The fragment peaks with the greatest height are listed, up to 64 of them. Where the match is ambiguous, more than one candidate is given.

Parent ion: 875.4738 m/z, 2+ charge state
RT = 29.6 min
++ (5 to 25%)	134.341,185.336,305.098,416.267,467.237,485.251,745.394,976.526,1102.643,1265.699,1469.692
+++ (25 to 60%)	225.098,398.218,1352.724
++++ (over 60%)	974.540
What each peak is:
- y4, 416.267
- y9, 974.540
- y10, 1102.643
- y11, 1265.699
- y12, 1352.724
- y13++, 745.394
- b3, 398.218
- b4, 485.251
- b4-H2O, 467.237
- int. HS, 225.098
Assignment: LFHSYKPFKGEIAGR, probability 90%
Mass error: -1.8 ppm
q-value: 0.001
Source protein: Large ribosomal subunit assembly factor BipA (bipA, N0BBM6)
Residues: 468-482
Observed mass: 1748.933 Da
Residues the ladder does not order: L1-F2, P7-E11, I12-R15

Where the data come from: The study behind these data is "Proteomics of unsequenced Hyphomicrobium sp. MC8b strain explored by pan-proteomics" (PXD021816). Organism(s): Hyphomicrobium sp. MC8b. Experimental condition: strain: MC8b; material: cells; medium: mineral minimal medium; time: exponential phase; genome: PRJEB40967. Digest: trypsin. Instrument of acquisition: Q Exactive HF.